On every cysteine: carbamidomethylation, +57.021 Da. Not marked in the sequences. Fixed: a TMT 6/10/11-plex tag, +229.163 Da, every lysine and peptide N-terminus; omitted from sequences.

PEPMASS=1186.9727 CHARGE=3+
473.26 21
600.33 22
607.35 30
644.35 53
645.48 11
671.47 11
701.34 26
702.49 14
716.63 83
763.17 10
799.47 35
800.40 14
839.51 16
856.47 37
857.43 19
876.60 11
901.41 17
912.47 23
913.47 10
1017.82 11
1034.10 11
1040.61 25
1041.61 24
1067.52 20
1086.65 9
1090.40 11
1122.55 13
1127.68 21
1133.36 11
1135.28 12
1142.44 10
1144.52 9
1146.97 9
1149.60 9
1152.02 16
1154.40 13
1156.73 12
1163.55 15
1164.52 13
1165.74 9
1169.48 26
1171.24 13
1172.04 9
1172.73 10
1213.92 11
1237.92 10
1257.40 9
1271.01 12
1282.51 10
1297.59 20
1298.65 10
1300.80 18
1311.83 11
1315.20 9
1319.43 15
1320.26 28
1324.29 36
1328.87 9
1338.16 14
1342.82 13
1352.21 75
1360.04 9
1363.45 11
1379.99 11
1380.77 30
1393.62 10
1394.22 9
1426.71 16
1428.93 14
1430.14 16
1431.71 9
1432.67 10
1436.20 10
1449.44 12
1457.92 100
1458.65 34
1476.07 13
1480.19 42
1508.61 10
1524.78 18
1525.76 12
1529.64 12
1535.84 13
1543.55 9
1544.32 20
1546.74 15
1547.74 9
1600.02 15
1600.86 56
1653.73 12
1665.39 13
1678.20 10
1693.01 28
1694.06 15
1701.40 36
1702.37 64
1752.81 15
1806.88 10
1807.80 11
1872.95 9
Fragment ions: 644.35: y6+, 856.47: y8+ +PD, 607.35: y9++ +K, 1300.80: y10+ +S, 1431.71: y11+ +M, 716.63: y11++, 1546.74: y12+ +D, 1806.88: y14+ +EM, 1017.82: y16++ +QV, 1324.29: y21++, 1380.77: y22++ +L, 1480.19: y24++ +AQ, 1544.32: y25++ +Q, 600.33: b3+ +ELQ, 671.47: b4+ +A, 799.47: b5+ +Q, 912.47: b6+ +L, 1040.61: b7+ +Q, 1426.71: b10+ +EQ(deam)Q, 1752.81: b13+ +VQV, 1352.21: b19++, 1457.92: b21++ +PD, 1693.01: b26++, 839.51: y13++ or y8-NH3+, 1067.52: y17++ or y26+++, 1600.86: y26++ or b24++, 645.48: y6+ isotope, 800.40: b5+ isotope, 857.43: y8+ isotope, 913.47: b6+ isotope, 1432.67: y11+ isotope, 1547.74: y12+ isotope, 1807.80: y14+ isotope
Candidate: ELQAQLQEQ(deam)QVQVEMDMSKPDLTAALR, 0.40; alternatively ELQAQLQEQQ(deam)VQVEMDMSKPDLTAALR, 0.40; alternatively ELQAQLQEQQVQ(deam)VEMDMSKPDLTAALR, 0.10; alternatively ELQAQLQ(deam)EQQVQVEMDMSKPDLTAALR, 0.05
Too few site-determining ions to place the modification firmly.
Protein: Desmin (DES, P17661)
Location: 249-275
Taxon: Homo sapiens

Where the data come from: Sample origin: Homo sapiens. Conditions of this sample: material: formalin-fixed paraffin-embedded tumour tissue; clinical group: soft tissue sarcoma; mixed: 10 sarcoma patient samples plus pooled reference; fraction: high-pH fraction 05. The protease used was trypsin. The spectra come from Orbitrap Fusion Lumos, and fragmentation was by CID. The fragment scans are low resolution (about ±0.5 m/z).